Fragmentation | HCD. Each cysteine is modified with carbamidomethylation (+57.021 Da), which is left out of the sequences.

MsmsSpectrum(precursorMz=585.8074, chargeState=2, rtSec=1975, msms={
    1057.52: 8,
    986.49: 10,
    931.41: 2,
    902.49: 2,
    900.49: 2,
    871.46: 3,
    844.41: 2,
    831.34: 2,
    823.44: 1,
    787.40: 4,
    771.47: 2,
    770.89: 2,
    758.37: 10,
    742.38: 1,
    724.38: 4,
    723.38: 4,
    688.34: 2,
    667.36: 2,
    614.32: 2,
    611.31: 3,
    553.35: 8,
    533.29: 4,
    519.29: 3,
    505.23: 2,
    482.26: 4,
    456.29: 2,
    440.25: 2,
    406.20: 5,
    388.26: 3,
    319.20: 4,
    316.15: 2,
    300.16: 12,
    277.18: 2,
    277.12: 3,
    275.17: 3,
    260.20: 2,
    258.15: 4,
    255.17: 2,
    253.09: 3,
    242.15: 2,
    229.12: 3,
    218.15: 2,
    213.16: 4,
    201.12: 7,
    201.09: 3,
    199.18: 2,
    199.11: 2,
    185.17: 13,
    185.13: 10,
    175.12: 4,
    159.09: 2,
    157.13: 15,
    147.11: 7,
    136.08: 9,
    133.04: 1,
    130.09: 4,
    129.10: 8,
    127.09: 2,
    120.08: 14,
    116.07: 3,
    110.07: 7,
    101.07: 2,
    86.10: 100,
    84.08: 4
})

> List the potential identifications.
IADIFEYTAK
Posterior probability: 0.99

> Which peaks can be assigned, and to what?
mz,ion
84.08,imm K-NH3
86.10,imm L/I
120.08,imm F
129.10,y1-H2O
130.09,y1-NH3
136.08,imm Y
147.11,y1
157.13,a2
185.13,b2
201.12,y2-NH3
218.15,y2
229.12,int(DI)
277.12,int(FE)
300.16,b3
319.20,y3
482.26,y4
505.23,int(DIFE)
611.31,y5
758.37,y6
871.46,y7
986.49,y8
1057.52,y9

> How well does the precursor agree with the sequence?
Calculation gives m/z 585.8057, hence an error of +2.9 ppm.

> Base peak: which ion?
m/z: 86.10 | Ion: imm L/I | Description: the immonium ion of leucine or isoleucine